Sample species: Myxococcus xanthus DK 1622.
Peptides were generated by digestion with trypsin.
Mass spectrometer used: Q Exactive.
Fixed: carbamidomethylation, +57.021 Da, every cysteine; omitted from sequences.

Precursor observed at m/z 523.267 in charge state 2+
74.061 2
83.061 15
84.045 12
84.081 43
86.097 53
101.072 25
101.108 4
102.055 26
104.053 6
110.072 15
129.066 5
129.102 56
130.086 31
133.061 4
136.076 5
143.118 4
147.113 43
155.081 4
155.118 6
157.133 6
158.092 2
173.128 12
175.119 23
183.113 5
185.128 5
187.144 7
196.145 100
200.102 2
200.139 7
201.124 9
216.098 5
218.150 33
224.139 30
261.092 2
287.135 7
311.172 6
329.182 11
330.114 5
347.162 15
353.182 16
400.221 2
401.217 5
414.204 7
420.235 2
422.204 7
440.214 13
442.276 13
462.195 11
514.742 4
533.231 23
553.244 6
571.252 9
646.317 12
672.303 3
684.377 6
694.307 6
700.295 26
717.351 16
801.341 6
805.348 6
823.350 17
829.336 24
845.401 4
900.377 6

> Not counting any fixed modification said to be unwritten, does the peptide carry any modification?
The answer is no.

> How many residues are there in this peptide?
The peptide is 10 residues long.

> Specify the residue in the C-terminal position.
Arginine (R)

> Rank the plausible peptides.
{"LSQALADGDR": "99%"}

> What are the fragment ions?
86.097 -> immonium L/I; 101.072 -> immonium Q; 533.231 -> y5; 175.119 -> y1; 717.351 -> y7; 173.128 -> a2; 84.045 -> immonium Q-NH3; 646.317 -> y6; 329.182 -> b3; 462.195 -> y4; 201.124 -> b2; 414.204 -> y8-H2O²⁺; 287.135 -> int SQA; 311.172 -> b3-H2O; 183.113 -> b2-H2O; 158.092 -> y1-NH3; 400.221 -> b4